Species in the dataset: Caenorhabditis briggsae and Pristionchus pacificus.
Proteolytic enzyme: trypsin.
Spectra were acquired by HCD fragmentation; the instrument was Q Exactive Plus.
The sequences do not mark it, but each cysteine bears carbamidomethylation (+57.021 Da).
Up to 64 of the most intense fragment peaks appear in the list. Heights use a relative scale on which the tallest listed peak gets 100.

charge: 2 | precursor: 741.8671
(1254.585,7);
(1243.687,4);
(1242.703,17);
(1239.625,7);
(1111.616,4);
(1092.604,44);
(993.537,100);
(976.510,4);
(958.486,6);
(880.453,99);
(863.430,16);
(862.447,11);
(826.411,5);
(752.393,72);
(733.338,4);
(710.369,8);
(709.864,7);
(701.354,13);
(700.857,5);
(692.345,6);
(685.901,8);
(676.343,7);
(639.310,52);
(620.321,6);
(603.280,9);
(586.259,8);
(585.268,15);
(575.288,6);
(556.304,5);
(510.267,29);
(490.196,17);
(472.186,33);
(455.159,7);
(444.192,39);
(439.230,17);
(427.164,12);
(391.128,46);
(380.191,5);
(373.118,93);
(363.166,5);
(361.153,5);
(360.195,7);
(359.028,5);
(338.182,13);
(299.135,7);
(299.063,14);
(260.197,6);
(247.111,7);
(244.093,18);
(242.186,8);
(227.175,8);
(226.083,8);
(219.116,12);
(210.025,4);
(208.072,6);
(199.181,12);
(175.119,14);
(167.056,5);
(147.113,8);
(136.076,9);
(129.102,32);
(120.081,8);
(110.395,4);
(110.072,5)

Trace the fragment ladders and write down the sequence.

Neutral precursor mass: 1481.720 Da, from m/z 741.8671 at charge 2+.

y series (read from the C-terminus; start 19.018, water plus a proton):
y1 175.119: +156.101 = R
y2 338.182: +163.063 = Y
y3 439.230: +101.048 = T
y4 510.267: +71.037 = A
y5 639.310: +129.043 = E
y6 752.393: +113.083 = L/I
y7 880.453: +128.060 = Q
y8 993.537: +113.084 = L/I
y9 1092.604: +99.067 = V
Step from the last y ion to MH+: 390.12 = a gap that this step does not resolve

b ladder from the N-terminus, baseline proton = 1.007:
b2 244.093: +243.086 = a gap that fits D + Q, or E + N, or G + W (order open)
b3 391.128: +147.035 = M(+15.99)
b4 490.196: +99.068 = V
b5 603.280: +113.084 = L/I

Partial sequence: <gap 243.086>M[Oxidation]VLQLEATYR. Leu and Ile weigh the same, so both are written L.

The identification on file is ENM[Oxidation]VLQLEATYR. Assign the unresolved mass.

243.086 = EN (calculated 243.086)
Total: 1481.718 Da calculated, 1481.720 Da from the precursor.

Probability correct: 99%
Fragment ions:
  136.076 imm(Y)
  175.119 y1
  219.116 internal M[Oxidation]V-CO
  226.083 b2-H2O
  244.093 b2
  247.111 internal M[Oxidation]V
  338.182 y2
  360.195 internal M[Oxidation]VL
  361.153 internal NM[Oxidation]V
  373.118 b3-H2O
  391.128 b3
  439.230 y3
  472.186 b4-H2O
  490.196 b4
  510.267 y4
  575.288 a5
  585.268 b5-H2O
  586.259 b5-NH3
  603.280 b5
  620.321 y10 2+
  639.310 y5
  709.864 precursor-CH4SO 2+
  710.369 precursor-CH4SO 2+ iso1
  752.393 y6
  826.411 b7-H2O
  862.447 y7-H2O
  863.430 y7-NH3
  880.453 y7
  976.510 y8-NH3
  993.537 y8
  1092.604 y9